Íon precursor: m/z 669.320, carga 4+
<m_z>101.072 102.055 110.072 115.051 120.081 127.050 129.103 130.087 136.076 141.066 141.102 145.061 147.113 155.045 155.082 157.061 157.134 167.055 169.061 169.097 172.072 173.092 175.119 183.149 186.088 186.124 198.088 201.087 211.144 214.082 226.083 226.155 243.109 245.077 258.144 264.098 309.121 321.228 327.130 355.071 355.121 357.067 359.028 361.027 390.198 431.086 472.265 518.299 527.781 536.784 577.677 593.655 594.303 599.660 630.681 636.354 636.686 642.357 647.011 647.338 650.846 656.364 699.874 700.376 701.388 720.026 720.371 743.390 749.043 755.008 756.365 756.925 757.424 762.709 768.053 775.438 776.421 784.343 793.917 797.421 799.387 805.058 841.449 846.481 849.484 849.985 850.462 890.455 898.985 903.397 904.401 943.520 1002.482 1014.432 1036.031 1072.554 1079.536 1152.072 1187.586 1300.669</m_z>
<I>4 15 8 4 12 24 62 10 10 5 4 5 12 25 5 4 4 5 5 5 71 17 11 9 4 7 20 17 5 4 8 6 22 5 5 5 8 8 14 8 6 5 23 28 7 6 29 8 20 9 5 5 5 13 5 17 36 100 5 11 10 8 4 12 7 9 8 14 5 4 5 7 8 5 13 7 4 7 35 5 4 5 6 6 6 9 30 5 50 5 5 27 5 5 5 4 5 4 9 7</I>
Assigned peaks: 147.113 y1 +K | 390.198 y3 +NE | 518.299 y4 +K | 647.338 y5 +E | 775.438 y6 +K | 846.481 y7 +A | 943.520 y8 +P | 472.265 y8^2+ | 1072.554 y9 +E | 536.784 y9^2+ | 1187.586 y10 +D | 594.303 y10^2+ | 1300.669 y11 +I | 650.846 y11^2+ | 700.376 y12^2+ +V | 756.925 y13^2+ +L | 849.484 y15^2+ +GK | 1036.031 y18^2+ +DEE | 1079.536 y19^2+ +S | 720.026 y19^3+ | 749.043 y20^3+ +S | 768.053 y21^3+ +G | 172.072 b2 +GN | 243.109 b3 +A | 129.103 y1-H2O | 130.087 y1-NH3 | 258.144 y2-H2O | 757.424 y6-H2O | 527.781 y9-H2O^2+ | 155.045 b2-NH3 | 226.083 b3-NH3 | 355.121 b4-NH3 | 102.055 imm E | 849.985 y15^2+ isotope
Peptide call: GNAEGSSDEEGKLVIDEPAKEKNEK with an M+1 precursor, probability 90%
Neutral mass: 2673.251 Da (M+1 peak) | Residues whose order the peaks leave open: G1-N2, D8-E10, G11-K12, N23-E24

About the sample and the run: The specimen is from Homo sapiens. Recorded for this sample: material: peripheral blood mononuclear cells; treatment: inflammatory stimulation plus dexamethasone; extract: cytoplasmic proteins. The proteins underwent trypsin digestion. How were the ions fragmented? By HCD.